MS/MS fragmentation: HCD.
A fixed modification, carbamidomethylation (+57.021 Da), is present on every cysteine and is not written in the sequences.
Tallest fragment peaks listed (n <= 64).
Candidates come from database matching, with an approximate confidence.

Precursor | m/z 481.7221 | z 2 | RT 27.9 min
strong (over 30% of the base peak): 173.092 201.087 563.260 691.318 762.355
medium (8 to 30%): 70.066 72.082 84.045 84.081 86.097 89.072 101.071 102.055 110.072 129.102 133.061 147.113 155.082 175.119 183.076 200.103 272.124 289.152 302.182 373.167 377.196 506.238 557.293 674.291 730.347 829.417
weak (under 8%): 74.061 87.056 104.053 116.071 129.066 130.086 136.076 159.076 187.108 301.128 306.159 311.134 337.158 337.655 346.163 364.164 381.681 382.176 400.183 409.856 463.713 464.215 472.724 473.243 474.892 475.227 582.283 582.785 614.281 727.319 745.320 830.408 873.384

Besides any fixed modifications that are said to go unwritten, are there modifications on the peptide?
No, none to report.

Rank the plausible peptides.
{"AEAQGEAMR": "firm, 99%"}

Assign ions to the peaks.
84.045,imm. E-H2O
101.071,imm. Q
102.055,imm. E
104.053,imm. M
173.092,a2
175.119,y1
183.076,b2-H2O
200.103,int AQ
201.087,b2
272.124,b3
306.159,y2
337.158,y6-H2O²⁺
346.163,y6²⁺
373.167,y7-NH3²⁺
377.196,y3
381.681,y7²⁺
382.176,b4-H2O
400.183,b4
506.238,y4
563.260,y5
674.291,y6-NH3
691.318,y6
762.355,y7
873.384,y8-H2O

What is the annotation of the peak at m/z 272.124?
It is b3 at m/z 272.124: the first 3 residues (AEA), charge 1+.

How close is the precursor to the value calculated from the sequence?
The error is +1.0 ppm, given a calculated m/z of 481.7216.

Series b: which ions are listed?
b2, b3 and b4.

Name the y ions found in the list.
y1, y2, y3, y4, y5, y6 and y7.